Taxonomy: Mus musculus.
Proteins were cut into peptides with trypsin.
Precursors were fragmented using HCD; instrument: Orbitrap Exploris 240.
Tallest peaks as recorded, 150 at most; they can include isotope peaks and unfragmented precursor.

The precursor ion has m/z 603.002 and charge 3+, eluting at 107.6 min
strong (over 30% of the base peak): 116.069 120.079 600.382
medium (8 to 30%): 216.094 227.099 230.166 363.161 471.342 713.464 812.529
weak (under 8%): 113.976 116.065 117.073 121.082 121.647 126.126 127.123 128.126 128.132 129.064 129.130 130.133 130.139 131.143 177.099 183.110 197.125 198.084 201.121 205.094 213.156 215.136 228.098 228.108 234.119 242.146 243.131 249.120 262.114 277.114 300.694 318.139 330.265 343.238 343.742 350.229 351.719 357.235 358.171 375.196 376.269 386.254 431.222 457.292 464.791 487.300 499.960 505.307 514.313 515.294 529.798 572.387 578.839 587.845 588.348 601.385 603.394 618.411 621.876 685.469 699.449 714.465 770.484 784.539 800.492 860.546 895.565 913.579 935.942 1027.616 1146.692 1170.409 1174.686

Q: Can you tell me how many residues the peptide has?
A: Length: 14 residues.

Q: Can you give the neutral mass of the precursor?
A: 1805.984 Da, found by subtracting 1.00728 from the m/z and multiplying the difference by 3.

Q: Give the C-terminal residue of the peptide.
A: Proline [P].

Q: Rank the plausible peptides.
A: LK(tmt)EIVTNFLAGFEP
Assignment confidence: high, 99%

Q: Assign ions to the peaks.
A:
* 116.07 = y1+
* 120.08 = imm. F
* 600.38 = b3+
* 227.10 = y2-H2O+
* 713.46 = b4+
* 812.53 = b5+
* 471.34 = b2+
* 230.17 = whole tag
* 363.16 = internal-TNF
* 216.09 = internal-TN
* 572.39 = a3+
* 177.10 = internal-GF-CO
* 1027.62 = b7+
* 487.30 = internal-K(tmt)E
* 587.85 = b8++
* 685.47 = a4+
* 1174.69 = b8+
* 262.11 = internal-NF
* 714.47 = b4+ iso1
* 601.39 = b3+ iso1
* 130.13 = tag reporter
* 375.20 = internal-NFL
* 505.31 = b7-H2O++
* 514.31 = b7++
* 130.14 = tag reporter
* 128.13 = tag reporter
* 784.54 = a5+
* 128.13 = tag reporter
* 213.16 = internal-IV
* 243.13 = internal-EI
* 588.35 = b8++ iso1
* 126.13 = tag reporter
* 183.11 = internal-VT-H2O
* 198.08 = internal-TN-H2O
* 234.12 = internal-NF-CO
* 457.29 = b6++
* 1146.69 = a8+
* 129.06 = internal-AG
* 215.14 = internal-EI-CO
* 300.69 = b3++
* 117.07 = y1+ iso1
* 121.08 = imm. F iso1
* 277.11 = internal-FE
* 242.15 = internal-LAG
* 895.57 = b6-H2O+
* 699.45 = internal-K(tmt)EIV
* 913.58 = b6+
* 131.14 = tag reporter
* 201.12 = internal-VT
* 127.12 = tag reporter
* 578.84 = b8-H2O++
* 129.13 = tag reporter
* 205.09 = internal-GF
* 357.24 = b4++
* 249.12 = internal-FE-CO

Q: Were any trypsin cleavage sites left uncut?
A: Total missed: 1 (after K2).